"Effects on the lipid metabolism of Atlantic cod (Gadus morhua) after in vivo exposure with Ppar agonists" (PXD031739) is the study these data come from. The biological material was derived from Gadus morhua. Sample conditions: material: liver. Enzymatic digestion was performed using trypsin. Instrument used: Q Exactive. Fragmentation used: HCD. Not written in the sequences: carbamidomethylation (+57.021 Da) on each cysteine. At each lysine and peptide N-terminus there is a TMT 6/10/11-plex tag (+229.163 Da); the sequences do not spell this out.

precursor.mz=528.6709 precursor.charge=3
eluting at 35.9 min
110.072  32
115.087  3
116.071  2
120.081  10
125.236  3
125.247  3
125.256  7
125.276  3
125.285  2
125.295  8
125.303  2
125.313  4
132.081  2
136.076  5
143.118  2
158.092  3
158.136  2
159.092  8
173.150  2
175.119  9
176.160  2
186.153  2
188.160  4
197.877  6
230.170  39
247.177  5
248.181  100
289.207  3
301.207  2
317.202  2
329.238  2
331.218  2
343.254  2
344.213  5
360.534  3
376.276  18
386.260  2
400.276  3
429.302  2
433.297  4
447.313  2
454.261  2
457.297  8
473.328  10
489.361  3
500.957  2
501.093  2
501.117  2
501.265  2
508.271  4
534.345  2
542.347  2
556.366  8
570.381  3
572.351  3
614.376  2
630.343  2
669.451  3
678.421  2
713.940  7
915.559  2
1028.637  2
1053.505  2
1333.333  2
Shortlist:
#1 NIVIATGGRPK, probability 90%
PTMs: only the fixed ones; Elemental formula: C65[13C]8H128N18[15N]2O18; Theoretical neutral mass: 1582.9925 Da; Precursor mass error: -1.0 ppm; Intensity explained: 25%; Protein's organism: Gadus morhua; Precursor neutral mass: 1582.991 Da; Order not shown by the fragments: A5-R9
Peak labels:
- 376.276: y1
- 473.328: y2
- 915.559: y7
- 1028.637: y8
- 344.213: b1
- 457.297: b2
- 556.366: b3
- 669.451: b4
- 429.302: a2
- 230.170: whole tag